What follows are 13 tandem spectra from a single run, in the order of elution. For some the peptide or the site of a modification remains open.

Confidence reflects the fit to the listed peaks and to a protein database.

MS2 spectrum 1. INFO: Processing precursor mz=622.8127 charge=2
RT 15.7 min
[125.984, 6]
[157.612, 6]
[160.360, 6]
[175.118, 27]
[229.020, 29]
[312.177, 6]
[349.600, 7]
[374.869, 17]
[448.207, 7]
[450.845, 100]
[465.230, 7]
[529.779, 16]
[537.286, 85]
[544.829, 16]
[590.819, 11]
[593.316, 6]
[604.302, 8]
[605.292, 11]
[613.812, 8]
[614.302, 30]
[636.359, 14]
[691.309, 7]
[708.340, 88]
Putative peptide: GELHRDPHGAR [0.90]
Calculated mass: 1243.6170 Da; Precursor mass error: -5.0 ppm; Explained intensity: 52%; Cleavages seen: 4 of 10; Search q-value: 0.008; Organism: Homo sapiens; Precursor neutral mass: 1243.611 Da
Fragment matches: 175.118 y1 +R, 537.286 y5, 529.779 y9++, 593.316 b5, 708.340 b6 +D, 691.309 b6-NH3, 613.812 precursor-H2O++, 614.302 precursor-NH3++

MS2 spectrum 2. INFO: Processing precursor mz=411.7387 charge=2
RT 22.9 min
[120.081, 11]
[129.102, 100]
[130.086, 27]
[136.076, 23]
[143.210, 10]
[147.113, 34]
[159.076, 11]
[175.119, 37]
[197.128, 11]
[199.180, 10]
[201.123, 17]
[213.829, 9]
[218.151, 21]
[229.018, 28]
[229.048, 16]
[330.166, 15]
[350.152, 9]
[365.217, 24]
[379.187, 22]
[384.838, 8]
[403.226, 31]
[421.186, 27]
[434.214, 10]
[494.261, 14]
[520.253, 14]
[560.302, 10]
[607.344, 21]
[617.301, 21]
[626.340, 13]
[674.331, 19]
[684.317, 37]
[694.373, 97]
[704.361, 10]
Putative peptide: KSLEFAK [0.99]
Calculated mass: 821.4647 Da; Precursor mass error: -2.3 ppm; Explained intensity: 54%; Cleavages seen: 6 of 6; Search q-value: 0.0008; Organism: Homo sapiens; Precursor neutral mass: 821.463 Da
Fragment matches: 147.113 y1 +K, 218.151 y2 +A, 365.217 y3 +F, 494.261 y4 +E, 607.344 y5 +L, 694.373 y6 +S, 129.102 y1-H2O, 130.086 y1-NH3, 201.123 y2-NH3, 403.226 precursor-NH3++, 330.166 internal-SLE, 120.081 imm. F

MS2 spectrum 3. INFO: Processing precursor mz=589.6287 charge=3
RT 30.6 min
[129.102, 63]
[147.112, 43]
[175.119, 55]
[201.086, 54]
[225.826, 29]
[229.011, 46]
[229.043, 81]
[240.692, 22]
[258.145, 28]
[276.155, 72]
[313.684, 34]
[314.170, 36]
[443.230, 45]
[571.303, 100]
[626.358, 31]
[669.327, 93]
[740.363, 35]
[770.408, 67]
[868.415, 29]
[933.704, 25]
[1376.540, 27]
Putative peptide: RNTAPEAQESGPPSGLR [0.90]
Calculated mass: 1765.8707 Da; Precursor mass error: -3.6 ppm; Explained intensity: 41%; Cleavages seen: 7 of 16; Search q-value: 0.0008; Organism: Homo sapiens; Precursor neutral mass: 1765.864 Da
Fragment matches: 175.119 y1 +R, 626.358 y6, 313.684 y6++, 770.408 y8 +SG, 443.230 b4, 669.327 b6 +PE, 740.363 b7 +A, 868.415 b8 +Q, 258.145 internal-SGL

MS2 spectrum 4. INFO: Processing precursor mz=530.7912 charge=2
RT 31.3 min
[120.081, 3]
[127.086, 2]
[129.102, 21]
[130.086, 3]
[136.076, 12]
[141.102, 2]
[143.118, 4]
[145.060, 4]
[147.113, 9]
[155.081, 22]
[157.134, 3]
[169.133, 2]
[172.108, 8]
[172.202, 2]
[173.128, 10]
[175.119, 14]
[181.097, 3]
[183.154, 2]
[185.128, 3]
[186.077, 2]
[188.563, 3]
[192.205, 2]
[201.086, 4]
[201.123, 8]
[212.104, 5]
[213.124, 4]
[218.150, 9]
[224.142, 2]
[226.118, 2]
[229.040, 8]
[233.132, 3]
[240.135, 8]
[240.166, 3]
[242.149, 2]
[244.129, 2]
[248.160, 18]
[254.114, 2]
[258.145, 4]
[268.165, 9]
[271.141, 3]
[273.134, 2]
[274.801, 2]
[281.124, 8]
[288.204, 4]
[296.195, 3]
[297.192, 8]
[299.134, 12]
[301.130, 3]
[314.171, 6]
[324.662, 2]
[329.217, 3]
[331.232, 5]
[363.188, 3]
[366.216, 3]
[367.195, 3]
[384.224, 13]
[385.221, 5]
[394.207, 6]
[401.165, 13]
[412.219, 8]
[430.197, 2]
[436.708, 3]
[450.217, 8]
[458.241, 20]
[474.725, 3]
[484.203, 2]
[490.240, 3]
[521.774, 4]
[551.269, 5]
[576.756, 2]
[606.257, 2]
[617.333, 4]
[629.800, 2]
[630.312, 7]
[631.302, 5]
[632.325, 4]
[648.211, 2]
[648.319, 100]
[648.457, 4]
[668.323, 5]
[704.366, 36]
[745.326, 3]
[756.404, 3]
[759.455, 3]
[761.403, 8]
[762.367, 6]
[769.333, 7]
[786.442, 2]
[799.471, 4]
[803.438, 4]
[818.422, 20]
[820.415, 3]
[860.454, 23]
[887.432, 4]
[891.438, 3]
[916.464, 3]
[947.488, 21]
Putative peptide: LSGVSSNIQR [0.99]
Calculated mass: 1059.5673 Da; Precursor mass error: +0.5 ppm; Explained intensity: 19%; Cleavages seen: 6 of 9; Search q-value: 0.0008; Organism: Homo sapiens; Precursor neutral mass: 1059.568 Da
Fragment matches: 175.119 y1 +R, 617.333 y5, 704.366 y6 +S, 803.438 y7 +V, 860.454 y8 +G, 947.488 y9 +S, 201.123 b2 +LS, 258.145 b3 +G, 240.135 b3-H2O, 173.128 a2
Another precursor seems to contribute: SGPGLPTSDTK/2 at m/z 530.27, with 145.060 b2, 147.113 y1, 248.160 y2, 299.134 b4, 363.188 y3, 412.219 b5, 450.217 y4, 551.269 y5, 648.319 y6, 761.403 y7, 818.422 y8

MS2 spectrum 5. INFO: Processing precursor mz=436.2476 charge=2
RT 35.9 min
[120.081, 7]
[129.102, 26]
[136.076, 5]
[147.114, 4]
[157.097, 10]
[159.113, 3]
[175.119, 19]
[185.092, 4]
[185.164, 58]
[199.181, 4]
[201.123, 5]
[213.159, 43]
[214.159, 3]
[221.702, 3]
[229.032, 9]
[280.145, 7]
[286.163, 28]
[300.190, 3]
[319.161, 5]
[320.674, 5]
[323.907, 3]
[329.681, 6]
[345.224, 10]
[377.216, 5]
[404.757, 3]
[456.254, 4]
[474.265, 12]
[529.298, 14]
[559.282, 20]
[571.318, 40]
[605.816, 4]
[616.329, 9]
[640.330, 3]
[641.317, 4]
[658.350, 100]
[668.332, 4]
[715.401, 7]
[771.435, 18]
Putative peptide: GVVSPIDGK [0.90]
Calculated mass: 870.4811 Da; Precursor mass error: -0.5 ppm; Explained intensity: 15%; Cleavages seen: 5 of 8; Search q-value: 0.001; Organism: Homo sapiens; Precursor neutral mass: 870.481 Da
Fragment matches: 147.114 y1 +K, 319.161 y3 +DG, 529.298 y5 +PI, 616.329 y6 +S, 715.401 y7 +V, 157.097 b2 +GV, 129.102 a2
Another precursor seems to contribute: VLSPEAVR/2 at m/z 435.75, with 175.119 y1, 213.159 b2, 300.190 b3, 345.224 y3, 474.265 y4, 571.318 y5, 658.350 y6, 771.435 y7

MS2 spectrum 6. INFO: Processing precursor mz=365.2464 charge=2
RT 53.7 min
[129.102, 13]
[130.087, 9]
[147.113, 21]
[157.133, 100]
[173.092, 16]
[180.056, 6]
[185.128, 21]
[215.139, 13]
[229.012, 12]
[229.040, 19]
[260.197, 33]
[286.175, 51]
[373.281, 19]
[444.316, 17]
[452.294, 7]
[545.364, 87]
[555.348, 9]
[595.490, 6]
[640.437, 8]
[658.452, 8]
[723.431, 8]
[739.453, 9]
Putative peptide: ALTALLK [0.85]; alternatively ALTAILK [0.10]
These differ only by I and L, which have the same mass.
Calculated mass: 728.4796 Da; Precursor mass error: -1.9 ppm; Explained intensity: 85%; Cleavages seen: 6 of 6; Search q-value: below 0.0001; Precursor neutral mass: 728.478 Da
Fragment matches, assuming the first: 147.113 y1 +K, 260.197 y2 +L, 373.281 y3 +L, 444.316 y4 +A, 545.364 y5 +T, 658.452 y6 +L, 185.128 b2 +AL, 286.175 b3 +T, 129.102 y1-H2O, 130.087 y1-NH3, 640.437 y6-H2O, 157.133 a2, 173.092 internal-TA, 215.139 internal-LT

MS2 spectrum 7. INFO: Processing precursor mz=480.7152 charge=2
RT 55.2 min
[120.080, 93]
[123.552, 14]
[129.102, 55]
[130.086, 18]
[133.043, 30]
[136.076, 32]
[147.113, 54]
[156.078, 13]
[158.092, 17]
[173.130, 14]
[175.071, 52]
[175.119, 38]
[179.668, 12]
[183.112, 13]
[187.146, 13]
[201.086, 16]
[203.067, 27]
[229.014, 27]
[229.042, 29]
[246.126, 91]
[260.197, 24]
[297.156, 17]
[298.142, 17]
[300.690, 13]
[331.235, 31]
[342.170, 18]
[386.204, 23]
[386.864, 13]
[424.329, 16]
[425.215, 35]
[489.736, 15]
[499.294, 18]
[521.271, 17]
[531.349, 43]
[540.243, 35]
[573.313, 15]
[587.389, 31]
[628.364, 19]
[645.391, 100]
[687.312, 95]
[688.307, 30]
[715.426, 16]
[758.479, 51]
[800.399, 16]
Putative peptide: C(+57.02)LFDSYR [0.98]
Calculated mass: 959.4171 Da; Precursor mass error: -1.3 ppm; Explained intensity: 35%; Cleavages seen: 5 of 6; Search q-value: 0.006; Organism: Homo sapiens; Precursor neutral mass: 959.416 Da
Fragment matches: 175.119 y1 +R, 425.215 y3 +SY, 540.243 y4 +D, 687.312 y5 +F, 800.399 y6 +L, 158.092 y1-NH3, 133.043 a1, 246.126 a2, 120.080 imm. F, 136.076 imm. Y
Another precursor seems to contribute: DSLNSIALK/2 at m/z 480.77, with 147.113 y1, 203.067 b2, 260.197 y2, 331.235 y3, 531.349 y5, 645.391 y6, 758.479 y7

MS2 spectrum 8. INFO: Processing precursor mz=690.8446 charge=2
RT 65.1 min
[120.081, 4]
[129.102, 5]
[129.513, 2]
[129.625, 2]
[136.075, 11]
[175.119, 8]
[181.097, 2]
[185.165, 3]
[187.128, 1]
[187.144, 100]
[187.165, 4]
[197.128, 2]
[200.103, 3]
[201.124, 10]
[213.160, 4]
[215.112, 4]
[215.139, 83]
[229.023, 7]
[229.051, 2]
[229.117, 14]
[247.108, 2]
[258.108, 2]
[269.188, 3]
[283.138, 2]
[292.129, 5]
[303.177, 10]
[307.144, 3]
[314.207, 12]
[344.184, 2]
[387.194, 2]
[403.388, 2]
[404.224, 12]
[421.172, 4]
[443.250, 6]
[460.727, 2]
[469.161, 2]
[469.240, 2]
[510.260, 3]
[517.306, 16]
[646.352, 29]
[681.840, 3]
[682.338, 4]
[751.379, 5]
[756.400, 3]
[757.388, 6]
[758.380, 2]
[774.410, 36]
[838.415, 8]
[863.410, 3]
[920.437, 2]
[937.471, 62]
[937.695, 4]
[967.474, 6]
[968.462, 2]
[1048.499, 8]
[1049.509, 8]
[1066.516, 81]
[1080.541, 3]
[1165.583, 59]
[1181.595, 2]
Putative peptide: QATLESPSFLC(+57.02)K [0.90]
Calculated mass: 1379.6755 Da; Precursor mass error: -0.6 ppm; Explained intensity: 6%; Cleavages seen: 5 of 11; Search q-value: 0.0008; Organism: Homo sapiens; Precursor neutral mass: 1379.675 Da
Fragment matches: 307.144 y2 +C(+57.02)K, 751.379 y6, 838.415 y7 +S, 1080.541 y9 +LE, 1181.595 y10 +T, 200.103 b2 +QA, 129.102 y1-H2O, 283.138 b3-H2O, 681.840 precursor-H2O++, 682.338 precursor-NH3++, 120.081 imm. F
Another precursor seems to contribute: TLVEYQELTGAR/2 at m/z 690.36, with 175.119 y1, 215.139 b2, 303.177 y3, 314.207 b3, 404.224 y4, 443.250 b4, 646.352 y6, 774.410 y7, 937.471 y8, 1066.516 y9, 1165.583 y10

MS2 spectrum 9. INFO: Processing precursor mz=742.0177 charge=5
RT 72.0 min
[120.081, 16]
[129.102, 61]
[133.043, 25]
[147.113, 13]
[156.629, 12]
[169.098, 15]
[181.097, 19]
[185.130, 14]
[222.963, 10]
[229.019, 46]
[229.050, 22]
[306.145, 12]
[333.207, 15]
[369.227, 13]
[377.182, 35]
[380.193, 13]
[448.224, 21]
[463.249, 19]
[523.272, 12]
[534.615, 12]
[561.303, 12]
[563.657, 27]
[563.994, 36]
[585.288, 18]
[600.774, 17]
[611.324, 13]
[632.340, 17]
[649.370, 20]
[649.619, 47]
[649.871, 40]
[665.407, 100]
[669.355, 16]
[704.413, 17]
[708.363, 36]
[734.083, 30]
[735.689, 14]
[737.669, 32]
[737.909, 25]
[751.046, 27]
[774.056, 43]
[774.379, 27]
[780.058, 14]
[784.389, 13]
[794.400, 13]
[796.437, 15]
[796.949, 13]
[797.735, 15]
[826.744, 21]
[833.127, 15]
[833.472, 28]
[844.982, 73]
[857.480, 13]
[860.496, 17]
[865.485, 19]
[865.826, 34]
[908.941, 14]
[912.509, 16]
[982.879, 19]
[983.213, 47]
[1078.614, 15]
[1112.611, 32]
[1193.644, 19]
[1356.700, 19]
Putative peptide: (-17.03)-QPPAALAKPPGTPPSLGASPAKPPSPGAPALHVPAKPPR [0.90]
Calculated mass: 3705.0519 Da; Precursor mass error: +0.1 ppm; Explained intensity: 39%; Cleavages seen: 13 of 38; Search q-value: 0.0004; Organism: Homo sapiens; Precursor neutral mass: 3705.052 Da
Fragment matches: 369.227 y3 +PPR, 665.407 y6 +PAK, 333.207 y6++, 704.413 y14++, 844.982 y17++ +PPS, 563.657 y17+++, 734.083 y23+++, 865.485 y27+++, 982.879 y31+++, 306.145 b3 +(-17.03)-QPP, 377.182 b4 +A, 448.224 b5 +A, 561.303 b6 +L, 632.340 b7 +A, 857.480 b9 +KP, 1112.611 b12 +PGT, 181.097 a2, 563.994 y17+++ isotope, 865.826 y27+++ isotope, 983.213 y31+++ isotope

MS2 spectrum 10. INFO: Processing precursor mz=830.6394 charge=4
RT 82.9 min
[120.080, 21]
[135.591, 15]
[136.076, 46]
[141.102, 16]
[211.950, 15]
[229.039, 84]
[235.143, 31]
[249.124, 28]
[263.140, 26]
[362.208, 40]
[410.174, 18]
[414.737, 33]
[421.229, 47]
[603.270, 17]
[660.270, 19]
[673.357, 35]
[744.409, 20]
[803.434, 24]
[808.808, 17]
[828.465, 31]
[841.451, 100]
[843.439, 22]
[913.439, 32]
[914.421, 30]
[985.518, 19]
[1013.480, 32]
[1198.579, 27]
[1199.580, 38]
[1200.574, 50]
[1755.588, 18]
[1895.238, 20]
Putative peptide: VYM(+15.99)GDSDVYTVHHVVWSVEDGSPAQEAGLR [0.60]; alternatively anything else [0.40]
Precursor neutral mass: 3318.528 Da
Fragment matches: 673.357 y6, 744.409 y7 +A, 841.451 y8 +P, 421.229 y8++, 985.518 y10 +GS, 913.439 y25+++, 263.140 b2 +VY, 410.174 b3 +M(+15.99), 235.143 a2, 136.076 imm. Y

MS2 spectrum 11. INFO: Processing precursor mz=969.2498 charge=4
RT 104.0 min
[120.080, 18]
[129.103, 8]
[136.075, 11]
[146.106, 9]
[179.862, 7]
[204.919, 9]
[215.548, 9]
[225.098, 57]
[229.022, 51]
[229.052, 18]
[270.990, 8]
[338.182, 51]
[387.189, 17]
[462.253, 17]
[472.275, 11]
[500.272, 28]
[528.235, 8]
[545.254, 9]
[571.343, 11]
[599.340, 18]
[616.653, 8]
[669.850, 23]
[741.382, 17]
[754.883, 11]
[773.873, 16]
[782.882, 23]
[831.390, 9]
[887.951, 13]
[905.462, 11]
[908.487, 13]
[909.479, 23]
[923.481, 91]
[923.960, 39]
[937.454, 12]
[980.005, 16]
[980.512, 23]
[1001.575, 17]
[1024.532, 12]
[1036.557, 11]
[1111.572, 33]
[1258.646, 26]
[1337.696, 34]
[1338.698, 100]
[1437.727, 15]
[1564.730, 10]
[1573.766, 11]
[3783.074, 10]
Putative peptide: SHIPEQLMHIYSQPIAILQTSDLFSTPEQLHTAK [0.90]
Calculated mass: 3872.9771 Da; Precursor mass error: -1.8 ppm; Explained intensity: 46%; Cleavages seen: 11 of 33; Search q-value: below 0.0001; Organism: Homo sapiens; Precursor neutral mass: 3872.970 Da
Fragment matches: 923.481 y8, 462.253 y8++, 1024.532 y9 +T, 1111.572 y10 +S, 1258.646 y11 +F, 1573.766 y14 +SDL, 225.098 b2 +SH, 338.182 b3 +I, 1564.730 b13, 782.882 b13++, 887.951 b15++ +PI, 980.005 b17++ +AI, 1036.557 b18++ +L, 129.103 y1-H2O, 773.873 b13-H2O++, 545.254 internal-MHIY, 120.080 imm. F, 136.075 imm. Y, 980.512 b17++ isotope

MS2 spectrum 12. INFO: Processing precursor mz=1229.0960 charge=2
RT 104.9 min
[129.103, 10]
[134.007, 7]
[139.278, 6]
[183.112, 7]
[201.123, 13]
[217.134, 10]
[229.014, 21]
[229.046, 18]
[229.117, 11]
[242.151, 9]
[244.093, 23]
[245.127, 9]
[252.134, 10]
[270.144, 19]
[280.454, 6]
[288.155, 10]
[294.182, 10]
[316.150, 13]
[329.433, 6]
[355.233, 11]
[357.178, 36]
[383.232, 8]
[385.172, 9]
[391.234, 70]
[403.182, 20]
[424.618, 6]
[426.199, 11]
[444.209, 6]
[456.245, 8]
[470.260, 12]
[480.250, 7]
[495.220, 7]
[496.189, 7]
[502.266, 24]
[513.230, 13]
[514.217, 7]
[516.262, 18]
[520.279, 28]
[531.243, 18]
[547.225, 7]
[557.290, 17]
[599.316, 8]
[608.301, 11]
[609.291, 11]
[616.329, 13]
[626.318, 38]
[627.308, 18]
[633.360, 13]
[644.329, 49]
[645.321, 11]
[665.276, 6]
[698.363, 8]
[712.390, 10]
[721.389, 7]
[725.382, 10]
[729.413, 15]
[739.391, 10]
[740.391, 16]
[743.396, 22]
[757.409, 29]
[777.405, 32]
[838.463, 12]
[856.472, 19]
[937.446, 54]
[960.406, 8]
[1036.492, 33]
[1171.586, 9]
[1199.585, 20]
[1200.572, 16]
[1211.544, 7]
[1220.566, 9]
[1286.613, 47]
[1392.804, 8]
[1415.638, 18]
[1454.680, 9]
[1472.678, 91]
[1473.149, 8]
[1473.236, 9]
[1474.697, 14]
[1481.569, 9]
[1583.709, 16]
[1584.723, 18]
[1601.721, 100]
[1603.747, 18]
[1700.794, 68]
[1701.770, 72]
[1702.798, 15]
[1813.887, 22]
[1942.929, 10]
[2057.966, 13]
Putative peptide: ISSLDQLVEGESYVC(+57.02)GSIEPFK [0.99]
Calculated mass: 2456.1781 Da; Precursor mass error: -0.3 ppm; Explained intensity: 68%; Cleavages seen: 16 of 21; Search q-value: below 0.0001; Organism: Homo sapiens; Precursor neutral mass: 2456.177 Da
Fragment matches: 294.182 y2 +FK, 391.234 y3 +P, 520.279 y4 +E, 633.360 y5 +I, 777.405 y7 +GS, 937.446 y8 +C(+57.02), 1199.585 y10 +YV, 1286.613 y11 +S, 1415.638 y12 +E, 1472.678 y13 +G, 1601.721 y14 +E, 1700.794 y15 +V, 1813.887 y16 +L, 201.123 b2 +IS, 288.155 b3 +S, 516.262 b5 +LD, 644.329 b6 +Q, 757.409 b7 +L, 856.472 b8 +V, 1171.586 b11 +EGE, 129.103 y1-H2O, 502.266 y4-H2O, 616.329 y5-NH3, 1454.680 y13-H2O, 1583.709 y14-H2O, 183.112 b2-H2O, 270.144 b3-H2O, 383.232 b4-H2O, 626.318 b6-H2O, 627.308 b6-NH3, 739.391 b7-H2O, 740.391 b7-NH3, 838.463 b8-H2O, 729.413 a7, 1220.566 precursor-NH3++, 217.134 internal-PF-CO, 229.117 internal-LD, 242.151 internal-QL, 244.093 internal-DQ, 245.127 internal-PF, 316.150 internal-SLD, 357.178 internal-LDQ, 403.182 internal-SSLD, 444.209 internal-SLDQ, 456.245 internal-DQLV, 470.260 internal-LDQL, 1584.723 y14-H2O isotope

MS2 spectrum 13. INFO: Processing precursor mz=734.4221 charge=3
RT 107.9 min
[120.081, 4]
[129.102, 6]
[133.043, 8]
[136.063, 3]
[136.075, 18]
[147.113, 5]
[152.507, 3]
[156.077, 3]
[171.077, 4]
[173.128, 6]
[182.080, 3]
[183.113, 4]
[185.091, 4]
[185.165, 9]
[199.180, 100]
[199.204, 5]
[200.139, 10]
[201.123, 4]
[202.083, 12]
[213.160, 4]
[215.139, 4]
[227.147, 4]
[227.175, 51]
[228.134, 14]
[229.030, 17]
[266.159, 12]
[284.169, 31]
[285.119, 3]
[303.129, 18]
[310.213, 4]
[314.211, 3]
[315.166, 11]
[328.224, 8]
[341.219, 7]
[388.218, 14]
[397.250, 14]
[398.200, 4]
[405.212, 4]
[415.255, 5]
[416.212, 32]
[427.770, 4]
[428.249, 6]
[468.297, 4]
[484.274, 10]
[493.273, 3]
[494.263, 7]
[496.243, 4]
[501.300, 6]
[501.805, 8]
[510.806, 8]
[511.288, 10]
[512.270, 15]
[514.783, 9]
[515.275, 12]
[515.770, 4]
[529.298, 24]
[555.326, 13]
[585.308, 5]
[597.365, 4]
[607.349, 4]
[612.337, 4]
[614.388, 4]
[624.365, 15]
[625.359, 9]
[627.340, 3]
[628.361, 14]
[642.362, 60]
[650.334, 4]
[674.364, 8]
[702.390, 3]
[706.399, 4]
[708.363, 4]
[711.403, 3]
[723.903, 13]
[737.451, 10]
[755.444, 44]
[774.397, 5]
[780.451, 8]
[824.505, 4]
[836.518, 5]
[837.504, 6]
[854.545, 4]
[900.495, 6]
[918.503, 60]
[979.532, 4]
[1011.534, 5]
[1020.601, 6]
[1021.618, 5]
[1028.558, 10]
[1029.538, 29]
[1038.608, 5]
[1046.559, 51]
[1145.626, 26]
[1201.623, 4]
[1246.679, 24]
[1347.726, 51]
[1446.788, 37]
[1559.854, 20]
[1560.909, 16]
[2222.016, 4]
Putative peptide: LLTSNIIVTTVQYLSSALHK [0.99]
Calculated mass: 2200.2467 Da; Precursor mass error: -1.0 ppm; Explained intensity: 81%; Cleavages seen: 18 of 19; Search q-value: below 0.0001; Organism: Homo sapiens; Precursor neutral mass: 2200.244 Da
Fragment matches: 147.113 y1 +K, 284.169 y2 +H, 397.250 y3 +L, 468.297 y4 +A, 555.326 y5 +S, 642.362 y6 +S, 755.444 y7 +L, 918.503 y8 +Y, 1046.559 y9 +Q, 1145.626 y10 +V, 1246.679 y11 +T, 1347.726 y12 +T, 674.364 y12++, 1446.788 y13 +V, 723.903 y13++, 1559.854 y14 +I, 780.451 y14++, 227.175 b2 +LL, 328.224 b3 +T, 415.255 b4 +S, 529.298 b5 +N, 854.545 b8 +IIV, 129.102 y1-H2O, 266.159 y2-H2O, 900.495 y8-H2O, 1028.558 y9-H2O, 1029.538 y9-NH3, 514.783 y9-H2O++, 515.275 y9-NH3++, 979.532 y18-NH3++, 310.213 b3-H2O, 511.288 b5-H2O, 512.270 b5-NH3, 624.365 b6-H2O, 625.359 b6-NH3, 737.451 b7-H2O, 836.518 b8-H2O, 837.504 b8-NH3, 1038.608 b10-H2O, 199.180 a2, 501.300 a5, 173.128 internal-VT-CO, 183.113 internal-VT-H2O, 185.165 internal-IV-CO, 200.139 internal-NI-CO, 201.123 internal-VT, 202.083 internal-SN, 213.160 internal-IV, 215.139 internal-LT, 228.134 internal-NI, 285.119 internal-TSN-H2O, 303.129 internal-TSN, 315.166 internal-SNI, 341.219 internal-NII, 405.212 internal-QYL, 416.212 internal-LTSN, 428.249 internal-SNII, 136.075 imm. Y

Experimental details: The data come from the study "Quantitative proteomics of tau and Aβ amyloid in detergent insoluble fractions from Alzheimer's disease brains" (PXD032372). The origin of the sample is Homo sapiens. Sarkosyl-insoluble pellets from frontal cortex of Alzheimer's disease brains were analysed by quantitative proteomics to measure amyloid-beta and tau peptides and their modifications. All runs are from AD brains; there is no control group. The proteins had been digested by trypsin. For these measurements the instrument was Orbitrap Eclipse and fragmentation was done by HCD.